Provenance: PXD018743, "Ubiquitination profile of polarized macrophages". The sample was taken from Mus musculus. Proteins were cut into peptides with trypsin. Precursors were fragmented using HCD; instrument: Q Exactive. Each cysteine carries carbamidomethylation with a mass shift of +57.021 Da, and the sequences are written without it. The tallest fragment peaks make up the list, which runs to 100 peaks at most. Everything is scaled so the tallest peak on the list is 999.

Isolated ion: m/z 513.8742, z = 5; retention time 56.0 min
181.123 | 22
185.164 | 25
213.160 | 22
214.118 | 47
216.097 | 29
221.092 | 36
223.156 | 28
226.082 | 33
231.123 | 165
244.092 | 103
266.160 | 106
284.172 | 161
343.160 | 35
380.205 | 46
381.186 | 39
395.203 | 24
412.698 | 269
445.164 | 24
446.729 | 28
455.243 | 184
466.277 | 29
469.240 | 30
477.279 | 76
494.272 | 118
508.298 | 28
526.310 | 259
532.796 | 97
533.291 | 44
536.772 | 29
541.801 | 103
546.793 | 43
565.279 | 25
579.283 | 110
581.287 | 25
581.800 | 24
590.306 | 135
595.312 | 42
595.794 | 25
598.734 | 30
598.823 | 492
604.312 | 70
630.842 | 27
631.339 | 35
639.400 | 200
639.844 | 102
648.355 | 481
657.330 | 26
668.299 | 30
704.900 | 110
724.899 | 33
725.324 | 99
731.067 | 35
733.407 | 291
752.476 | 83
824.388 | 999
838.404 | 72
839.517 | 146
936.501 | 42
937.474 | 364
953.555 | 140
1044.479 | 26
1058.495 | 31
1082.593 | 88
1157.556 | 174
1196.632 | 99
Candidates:
1. VGSHITGGDIYGIVNENSLIK[GG]HK (99%)
Mods: a diglycine remnant of ubiquitin on K21
Precursor error: -0.0 ppm
Protein's organism: Mus musculus
Fragment annotation:
185.164 → IV-CO internal
213.160 → IV internal
214.118 → VN internal
216.097 → TGG internal
221.092 → YG internal
226.082 → NE-H2O internal
244.092 → NE internal
266.160 → y2-H2O
284.172 → y2
343.160 → VNE internal
380.205 → K[GG]H internal
381.186 → b4
395.203 → GSHI internal
412.698 → b9++
445.164 → NENS internal
466.277 → a5
469.240 → b10++
477.279 → y7++
494.272 → b5
508.298 → y3-H2O
526.310 → y3
532.796 → y8-H2O++
533.291 → y8-NH3++
541.801 → y8++
579.283 → b12++
590.306 → y9-NH3++
598.823 → y9++
639.400 → y4
639.844 → y10-NH3++
648.355 → y10++
704.900 → y11++
724.899 → y12-NH3++
733.407 → y12++
752.476 → y5
824.388 → b9
839.517 → y6
937.474 → b10
953.555 → y7
1082.593 → y8
1157.556 → b12
1196.632 → y9